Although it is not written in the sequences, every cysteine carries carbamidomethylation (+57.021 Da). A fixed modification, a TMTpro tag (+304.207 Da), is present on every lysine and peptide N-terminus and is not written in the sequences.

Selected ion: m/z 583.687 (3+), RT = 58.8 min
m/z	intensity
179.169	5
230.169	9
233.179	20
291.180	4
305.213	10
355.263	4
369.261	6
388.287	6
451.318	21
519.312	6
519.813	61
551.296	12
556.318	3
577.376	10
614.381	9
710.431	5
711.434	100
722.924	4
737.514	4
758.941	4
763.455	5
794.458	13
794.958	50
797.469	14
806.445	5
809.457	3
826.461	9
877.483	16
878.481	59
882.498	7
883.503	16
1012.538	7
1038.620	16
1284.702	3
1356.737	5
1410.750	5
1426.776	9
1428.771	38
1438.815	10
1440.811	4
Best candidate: KQ[+0.9840]GDLM[+15.9949]K
Posterior probability: 75%
Other candidates: KQGDLM[+15.9949]K at M+1 (prob. 5%)
The extra dalton could be deamidation or an isotope peak.
Neutral mass: 1748.039 Da
What each peak is (first sequence): y1 451.318 | y3 711.434 | y4 826.461 | y5 883.503 | y6 1012.538 | b1 737.514 | b1(2+) 369.261 | b4 1038.620 | b4(2+) 519.813 | cleaved tag 305.213

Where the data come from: Source organism: Homo sapiens. Digested with trypsin. The peptide ions were fragmented by HCD; the mass spectrometer was Orbitrap Exploris 480.